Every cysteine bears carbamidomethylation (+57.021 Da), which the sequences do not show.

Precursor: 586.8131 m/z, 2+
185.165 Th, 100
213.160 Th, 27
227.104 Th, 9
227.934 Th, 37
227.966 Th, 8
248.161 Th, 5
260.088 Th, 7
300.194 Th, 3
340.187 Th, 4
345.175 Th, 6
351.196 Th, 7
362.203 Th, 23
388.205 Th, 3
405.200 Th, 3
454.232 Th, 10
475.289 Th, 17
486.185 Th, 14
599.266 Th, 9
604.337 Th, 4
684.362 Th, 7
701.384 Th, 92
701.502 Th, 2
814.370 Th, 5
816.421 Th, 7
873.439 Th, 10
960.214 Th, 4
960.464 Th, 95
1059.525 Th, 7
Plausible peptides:
1. LVSGDPEINTK (prob. 0.99)
Molecular formula: C50H85N13O19
Species: Heterocephalus glaber
Neutral mass: 1171.612 Da
Order not shown by the fragments: T10-K11
Fragment assignments:
  185.165 a2
  213.160 b2
  227.104 internal PE
  248.161 y2
  260.088 internal SGD
  300.194 b3
  340.187 internal PEI
  345.175 y3-NH3
  351.196 y6^2+
  362.203 y3
  454.232 b5-H2O
  475.289 y4
  604.337 y5
  684.362 y6-NH3
  701.384 y6
  816.421 y7
  873.439 y8
  960.464 y9
  1059.525 y10

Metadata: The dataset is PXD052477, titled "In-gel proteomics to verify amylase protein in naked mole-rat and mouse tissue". The study's record names Mus musculus and Heterocephalus glaber. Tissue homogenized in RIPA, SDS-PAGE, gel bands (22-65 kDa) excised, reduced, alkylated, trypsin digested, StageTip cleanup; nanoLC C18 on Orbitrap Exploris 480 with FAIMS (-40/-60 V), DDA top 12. Sample conditions: extract: in-gel tryptic digest. Cleavage enzyme: trypsin. Instrument and fragmentation method: Orbitrap Exploris 480, HCD.